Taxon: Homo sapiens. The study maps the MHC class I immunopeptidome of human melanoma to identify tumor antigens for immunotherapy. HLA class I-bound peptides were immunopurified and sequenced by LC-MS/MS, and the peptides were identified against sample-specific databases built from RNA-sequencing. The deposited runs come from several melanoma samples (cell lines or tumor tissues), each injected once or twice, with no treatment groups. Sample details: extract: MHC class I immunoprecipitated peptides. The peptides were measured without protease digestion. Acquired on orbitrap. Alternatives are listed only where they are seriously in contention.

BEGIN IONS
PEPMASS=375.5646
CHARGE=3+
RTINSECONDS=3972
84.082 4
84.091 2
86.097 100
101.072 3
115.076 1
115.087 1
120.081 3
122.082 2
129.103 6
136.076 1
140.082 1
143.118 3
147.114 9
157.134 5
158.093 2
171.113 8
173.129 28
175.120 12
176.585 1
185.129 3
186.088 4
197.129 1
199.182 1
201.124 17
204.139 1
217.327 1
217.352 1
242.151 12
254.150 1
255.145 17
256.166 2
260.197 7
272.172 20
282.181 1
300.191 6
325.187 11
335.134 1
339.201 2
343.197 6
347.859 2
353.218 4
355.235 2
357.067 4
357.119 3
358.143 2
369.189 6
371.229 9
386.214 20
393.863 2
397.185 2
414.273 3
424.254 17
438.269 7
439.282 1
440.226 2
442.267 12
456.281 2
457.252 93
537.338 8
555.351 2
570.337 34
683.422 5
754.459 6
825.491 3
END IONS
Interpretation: TVVAALIANPR
Est. probability: 99%
Modified residues: none
Intensity explained: 83%
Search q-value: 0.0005
Source protein: Membrane-associated transporter protein (SLC45A2, Q9UMX9)
Position in protein: 125-135
Protein's organism: Homo sapiens
Measured neutral mass: 1123.672 Da
Interpreted peaks: 86.097: imm(L/I), 143.118: int(VA-CO), 157.134: int(AL-CO), 158.093: y1-NH3, 171.113: int(VA), 173.129: a2, 175.120: y1, 185.129: int(AL), 186.088: int(AN), 201.124: b2, 242.151: int(VAA), 255.145: y2-NH3, 256.166: int(AAL), 272.172: y2, 282.181: b3-H2O, 300.191: b3, 353.218: b4-H2O, 355.235: int(VAAL), 369.189: y3-NH3, 371.229: b4, 386.214: y3, 414.273: a5, 424.254: b5-H2O, 440.226: y4-NH3, 442.267: b5, 457.252: y4, 537.338: b6-H2O, 555.351: b6, 570.337: y5, 683.422: y6, 754.459: y7, 825.491: y8